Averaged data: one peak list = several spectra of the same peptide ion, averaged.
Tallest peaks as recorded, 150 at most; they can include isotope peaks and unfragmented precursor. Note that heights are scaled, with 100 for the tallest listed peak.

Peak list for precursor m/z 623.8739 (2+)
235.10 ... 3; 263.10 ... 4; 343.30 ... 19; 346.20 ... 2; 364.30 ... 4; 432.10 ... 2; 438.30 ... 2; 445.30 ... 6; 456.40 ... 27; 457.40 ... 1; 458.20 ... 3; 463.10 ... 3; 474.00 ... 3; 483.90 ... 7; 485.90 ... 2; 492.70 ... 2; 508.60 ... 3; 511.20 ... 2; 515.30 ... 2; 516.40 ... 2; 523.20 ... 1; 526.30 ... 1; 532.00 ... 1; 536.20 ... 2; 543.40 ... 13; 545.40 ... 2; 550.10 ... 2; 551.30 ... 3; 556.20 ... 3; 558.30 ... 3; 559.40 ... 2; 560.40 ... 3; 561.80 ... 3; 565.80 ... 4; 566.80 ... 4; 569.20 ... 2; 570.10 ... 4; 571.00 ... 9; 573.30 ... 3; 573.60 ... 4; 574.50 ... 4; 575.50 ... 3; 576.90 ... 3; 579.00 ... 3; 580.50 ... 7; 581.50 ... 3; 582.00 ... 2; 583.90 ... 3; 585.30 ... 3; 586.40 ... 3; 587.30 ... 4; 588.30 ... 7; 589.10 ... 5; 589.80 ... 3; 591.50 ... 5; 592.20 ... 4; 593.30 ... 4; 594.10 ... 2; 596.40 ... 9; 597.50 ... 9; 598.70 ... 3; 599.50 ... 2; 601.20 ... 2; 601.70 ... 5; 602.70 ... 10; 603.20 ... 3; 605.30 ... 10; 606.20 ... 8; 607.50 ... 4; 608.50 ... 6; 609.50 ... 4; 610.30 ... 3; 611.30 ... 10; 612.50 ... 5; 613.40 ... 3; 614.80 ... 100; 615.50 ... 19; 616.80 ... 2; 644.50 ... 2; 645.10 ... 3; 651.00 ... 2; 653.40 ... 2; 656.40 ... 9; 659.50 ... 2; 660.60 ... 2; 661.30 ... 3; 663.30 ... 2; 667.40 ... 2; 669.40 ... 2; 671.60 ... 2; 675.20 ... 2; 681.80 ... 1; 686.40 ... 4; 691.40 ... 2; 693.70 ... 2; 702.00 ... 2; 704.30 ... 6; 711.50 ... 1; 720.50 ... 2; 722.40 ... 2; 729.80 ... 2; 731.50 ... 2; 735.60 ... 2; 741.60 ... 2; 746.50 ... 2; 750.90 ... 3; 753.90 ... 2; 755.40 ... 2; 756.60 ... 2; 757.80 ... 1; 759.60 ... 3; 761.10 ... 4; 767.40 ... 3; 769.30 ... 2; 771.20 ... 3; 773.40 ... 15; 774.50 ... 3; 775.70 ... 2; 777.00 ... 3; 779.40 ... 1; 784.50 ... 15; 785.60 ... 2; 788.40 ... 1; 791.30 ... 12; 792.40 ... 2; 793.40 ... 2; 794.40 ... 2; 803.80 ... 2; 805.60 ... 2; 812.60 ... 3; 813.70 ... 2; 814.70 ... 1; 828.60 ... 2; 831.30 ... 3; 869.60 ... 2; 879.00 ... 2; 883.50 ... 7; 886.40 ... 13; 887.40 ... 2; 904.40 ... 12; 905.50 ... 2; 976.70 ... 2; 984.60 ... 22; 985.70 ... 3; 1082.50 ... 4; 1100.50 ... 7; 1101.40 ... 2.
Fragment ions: [(343.30, "y(3)"), (456.40, "y(4)"), (543.40, "y(5)"), (656.40, "y(6)"), (784.50, "y(7)"), (883.50, "y(8)"), (984.60, "y(9)"), (263.10, "b(2)"), (364.30, "b(3)"), (704.30, "b(6)"), (791.30, "b(7)"), (904.40, "b(8)"), (346.20, "b(3)-H2O"), (445.30, "b(4)-H2O"), (573.30, "b(5)-H2O"), (686.40, "b(6)-H2O"), (773.40, "b(7)-H2O"), (886.40, "b(8)-H2O"), (235.10, "a(2)"), (614.80, "p-H2O++"), (457.40, "y(4) iso1"), (785.60, "y(7) iso1"), (792.40, "b(7) iso1"), (905.50, "b(8) iso1"), (985.70, "y(9) iso1")]
Proposed sequence: VYTVQLSLPVK (confidence 0.99)
Theoretical neutral mass: 1245.7333 Da
Intensity explained: 44%
Backbone bonds with an ion: 7 of 10

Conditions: Taxonomy: Schizosaccharomyces pombe. MS/MS fragmentation: CID. Fragments were measured at unit resolution, so match them within 0.5 m/z.